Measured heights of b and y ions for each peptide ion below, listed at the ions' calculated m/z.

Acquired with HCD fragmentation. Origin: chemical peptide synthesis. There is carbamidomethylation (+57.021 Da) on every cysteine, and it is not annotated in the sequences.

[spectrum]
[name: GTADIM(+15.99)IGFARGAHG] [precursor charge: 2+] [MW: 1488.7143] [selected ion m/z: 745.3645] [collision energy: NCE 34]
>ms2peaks
159.076   190 <b2> / 213.098   270 <y2> / 230.114   70 <b3> / 341.157   90 <y4>
345.140   470 <b4> / 458.225   200 <b5> / 497.258   80 <y5> / 516.756   100 <y10(2+)>
568.295   130 <y6> / 573.298   80 <y11(2+)> / 605.260   40 <b6> / 630.811   40 <y12(2+)>
666.330   60 <y13(2+)> / 715.363   160 <y7> / 772.385   999 <y8> / 885.469   559 <y9>
1032.504   220 <y10> / 1145.588   70 <y11> / 1260.615   40 <y12> / 1277.631   40 <b13>

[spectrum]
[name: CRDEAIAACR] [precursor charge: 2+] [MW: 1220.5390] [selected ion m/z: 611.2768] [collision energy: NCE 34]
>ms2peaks
175.119   829 <y1> / 317.139   260 <b2> / 335.150   360 <y2> / 373.169   30 <b6(2+)>
406.187   200 <y3> / 408.687   110 <b7(2+)> / 432.166   410 <b3> / 477.224   739 <y4>
531.261   90 <y9(2+)> / 561.209   310 <b4> / 590.308   450 <y5> / 632.246   340 <b5>
661.345   779 <y6> / 745.330   609 <b6> / 790.388   649 <y7> / 816.367   709 <b7>
887.404   739 <b8> / 905.415   999 <y8> / 1047.435   310 <b9>

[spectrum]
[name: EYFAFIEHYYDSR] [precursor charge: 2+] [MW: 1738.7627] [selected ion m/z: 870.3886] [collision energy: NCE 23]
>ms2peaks
262.151   999 <y2> / 293.113   170 <b2> / 377.178   60 <y3> / 440.182   120 <b3>
511.219   150 <b4> / 540.241   80 <y4> / 615.283   120 <y9(2+)> / 650.801   160 <y10(2+)>
658.287   170 <b5> / 703.305   170 <y5> / 724.336   400 <y11(2+)> / 771.371   70 <b6>
805.867   120 <y12(2+)> / 840.363   280 <y6> / 900.414   80 <b7> / 969.406   400 <y7>
1037.473   100 <b8> / 1082.490   370 <y8> / 1200.536   90 <b9> / 1229.559   240 <y9>
1300.596   180 <y10> / 1447.664   50 <y11> / 1478.626   659 <b11>

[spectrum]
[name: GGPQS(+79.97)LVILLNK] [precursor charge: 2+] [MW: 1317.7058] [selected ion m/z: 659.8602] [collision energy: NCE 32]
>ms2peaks
115.050   20 <b2> / 147.113   340 <y1> / 212.103   110 <b3> / 261.156   999 <y2>
340.162   120 <b4> / 374.240   629 <y3> / 487.324   849 <y4> / 600.408   739 <y5>
602.839   589 <y10(2+)> / 631.349   90 <y11(2+)> / 699.476   480 <y6> / 812.560   250 <y7>
832.396   60 <b8> / 945.481   30 <b9> / 979.559   220 <y8> / 1058.565   30 <b10>

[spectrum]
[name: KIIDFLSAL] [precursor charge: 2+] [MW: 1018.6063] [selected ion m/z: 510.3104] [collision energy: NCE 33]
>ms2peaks
132.102   999 <y1> / 203.139   579 <y2> / 242.186   40 <b2> / 290.171   100 <y3>
355.270   150 <b3> / 403.255   20 <y4> / 409.245   50 <b7(2+)> / 470.297   200 <b4>
617.366   649 <b5> / 730.450   270 <b6> / 817.482   240 <b7> / 888.519   210 <b8>

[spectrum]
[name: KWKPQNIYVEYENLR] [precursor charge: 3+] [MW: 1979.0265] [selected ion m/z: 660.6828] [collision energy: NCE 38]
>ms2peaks
158.094   70 <b2(2+)> / 175.119   390 <y1> / 270.668   10 <b4(2+)> / 288.203   110 <y2>
315.182   200 <b2> / 334.698   20 <b5(2+)> / 391.719   40 <b6(2+)> / 402.246   350 <y3>
443.277   130 <b3> / 448.261   60 <b7(2+)> / 529.793   10 <b8(2+)> / 531.289   280 <y4>
668.388   70 <b5> / 694.352   859 <y5> / 769.386   10 <y12(2+)> / 782.431   120 <b6>
823.394   999 <y6> / 833.433   30 <y13(2+)> / 895.515   60 <b7> / 922.463   879 <y7>
1058.578   40 <b8> / 1085.526   669 <y8> / 1198.610   80 <y9> / 1312.653   70 <y10>
1537.765   50 <y12>

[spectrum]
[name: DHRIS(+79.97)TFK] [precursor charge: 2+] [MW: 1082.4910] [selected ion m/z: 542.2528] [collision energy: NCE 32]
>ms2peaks
147.113   999 <y1> / 253.093   340 <b2> / 294.181   280 <y2> / 395.229   130 <y3>
409.194   300 <b3> / 522.278   200 <b4> / 831.412   140 <y6>

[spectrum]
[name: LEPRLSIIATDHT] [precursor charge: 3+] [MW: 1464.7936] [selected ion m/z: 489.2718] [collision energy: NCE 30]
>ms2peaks
120.066   10 <y1> / 243.134   250 <b2> / 257.124   130 <y2> / 329.164   10 <y6(2+)>
348.706   20 <b6(2+)> / 372.151   60 <y3> / 473.199   100 <y4> / 544.236   270 <y5>
612.341   999 <y11(2+)> / 657.320   90 <y6> / 676.862   50 <y12(2+)> / 696.404   100 <b6>
809.488   200 <b7> / 922.572   20 <b8>

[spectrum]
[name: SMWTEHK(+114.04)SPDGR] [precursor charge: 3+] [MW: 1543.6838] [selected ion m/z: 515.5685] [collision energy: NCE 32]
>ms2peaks
175.119   80 <y1> / 219.080   100 <b2> / 222.614   30 <y4(2+)> / 232.140   539 <y2>
347.167   30 <y3> / 387.199   20 <y6(2+)> / 444.220   240 <y4> / 455.728   310 <y7(2+)>
520.249   90 <y8(2+)> / 531.252   380 <y5> / 570.773   470 <y9(2+)> / 663.813   999 <y10(2+)>
729.333   60 <y11(2+)> / 773.390   230 <y6> / 910.449   120 <y7> / 1039.492   60 <y8>
1140.539   40 <y9>

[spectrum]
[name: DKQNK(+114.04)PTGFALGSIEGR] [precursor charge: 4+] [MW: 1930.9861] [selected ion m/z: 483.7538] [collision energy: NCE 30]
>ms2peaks
175.119   90 <y1> / 181.095   20 <y3(2+)> / 232.140   350 <y2> / 237.637   100 <y4(2+)>
244.129   90 <b2> / 281.153   30 <y5(2+)> / 361.183   999 <y3> / 364.688   70 <b5(2+)>
372.188   50 <b3> / 474.267   290 <y4> / 486.231   110 <b4> / 492.249   10 <b8(2+)>
561.299   270 <y5> / 563.629   110 <y15(3+)> / 565.783   110 <b9(2+)> / 601.302   330 <b10(2+)>
602.820   50 <y12(2+)> / 606.327   20 <y16(3+)> / 618.321   849 <y6> / 657.844   40 <b11(2+)>
686.354   60 <b12(2+)> / 728.369   130 <b5> / 729.870   40 <b13(2+)> / 731.405   80 <y7>
802.442   50 <y8> / 1107.579   20 <y11>

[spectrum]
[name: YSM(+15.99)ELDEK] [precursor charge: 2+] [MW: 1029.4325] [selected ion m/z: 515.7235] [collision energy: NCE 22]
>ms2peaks
147.113   311 <y1> / 251.103   444 <b2> / 276.155   599 <y2> / 390.676   244 <y6(2+)>
391.182   222 <y3> / 398.138   89 <b3> / 434.192   333 <y7(2+)> / 504.266   155 <y4>
527.181   89 <b4> / 633.309   422 <y5> / 640.265   67 <b5> / 755.292   311 <b6>
780.344   910 <y6> / 867.376   999 <y7>

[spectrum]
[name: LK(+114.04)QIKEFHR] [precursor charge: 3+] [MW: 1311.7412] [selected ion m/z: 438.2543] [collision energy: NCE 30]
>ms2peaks
156.593   20 <y2(2+)> / 175.119   410 <y1> / 230.127   100 <y3(2+)> / 294.648   50 <y4(2+)>
312.178   210 <y2> / 356.229   60 <b2> / 358.696   190 <y5(2+)> / 415.238   130 <y6(2+)>
427.758   40 <b6(2+)> / 459.246   589 <y3> / 479.267   410 <y7(2+)> / 484.288   200 <b3>
569.822   20 <b8(2+)> / 588.289   919 <y4> / 597.372   90 <b4> / 600.336   999 <y8(2+)>
716.384   390 <y5> / 829.468   220 <y6> / 957.526   180 <y7>